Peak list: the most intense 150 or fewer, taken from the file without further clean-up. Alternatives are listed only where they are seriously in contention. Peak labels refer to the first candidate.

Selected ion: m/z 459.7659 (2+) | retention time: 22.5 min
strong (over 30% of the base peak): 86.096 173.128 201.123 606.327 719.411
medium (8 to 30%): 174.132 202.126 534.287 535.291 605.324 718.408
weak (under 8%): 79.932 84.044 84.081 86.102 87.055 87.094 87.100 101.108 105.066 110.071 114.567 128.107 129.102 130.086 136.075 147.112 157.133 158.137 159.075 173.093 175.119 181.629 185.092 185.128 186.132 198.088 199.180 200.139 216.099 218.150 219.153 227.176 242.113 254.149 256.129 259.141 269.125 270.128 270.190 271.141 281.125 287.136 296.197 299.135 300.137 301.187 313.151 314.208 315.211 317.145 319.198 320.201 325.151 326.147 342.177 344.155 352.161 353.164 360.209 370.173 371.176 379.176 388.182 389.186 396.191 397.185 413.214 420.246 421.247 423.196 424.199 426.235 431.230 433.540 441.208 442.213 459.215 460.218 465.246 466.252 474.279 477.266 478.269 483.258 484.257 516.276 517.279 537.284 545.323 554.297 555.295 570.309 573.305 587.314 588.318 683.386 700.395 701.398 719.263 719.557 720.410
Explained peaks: 84.081 [imm K-17]; 86.096 [imm L/I]; 101.108 [imm K]; 129.102 [y1-18]; 130.086 [y1-17]; 147.112 [y1]; 157.133 [internal IA-28]; 158.137 [internal IA-28 M+1]; 159.075 [internal GT]; 173.093 [internal TA]; 173.128 [a2]; 174.132 [a2 M+1]; 185.128 [internal IA]; 186.132 [internal IA M+1]; 198.088 [internal GGT-18]; 199.180 [internal II-28]; 200.139 [y2-18]; 201.123 [b2]; 202.126 [b2 M+1]; 216.099 [internal GGT]; 218.150 [y2]; 219.153 [y2 M+1]; 227.176 [internal II]; 287.136 [internal AGGT]; 296.197 [b3-18]; 301.187 [y3-18]; 314.208 [b3]; 317.145 [internal GGTT]; 319.198 [y3]; 320.201 [y3 M+1]; 420.246 [y4]; 477.266 [y5]; 516.276 [y6-18]; 534.287 [y6]; 587.314 [y7-18]; 605.324 [y7]; 700.395 [y8-18]; 718.408 [y8]
Plausible peptides:
* SIIAGGTTAK - 99%
Monoisotopic mass: 917.5182 Da
Precursor mass error: -1.0 ppm
Explained intensity: 62%
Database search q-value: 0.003
From protein: Protein HHL1, chloroplastic (HHL1, Q8LDL0)
Protein positions: 99-108
Protein's organism: Arabidopsis thaliana
Precursor neutral mass: 917.517 Da
Specificity: one end was not made by the enzyme
Order not shown by the fragments: S1-I2

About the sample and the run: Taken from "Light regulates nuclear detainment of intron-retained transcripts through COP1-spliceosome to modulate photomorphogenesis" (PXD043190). Sample source (organism): Arabidopsis thaliana. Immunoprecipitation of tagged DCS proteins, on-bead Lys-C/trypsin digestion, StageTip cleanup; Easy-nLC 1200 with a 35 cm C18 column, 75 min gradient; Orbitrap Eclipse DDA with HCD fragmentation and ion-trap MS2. Sample conditions: genotype: DCS1 overexpression (YFP tag); treatment: immunoprecipitation bait DCS1 (YFP tag). Proteolysis: trypsin. Fragmentation type: HCD.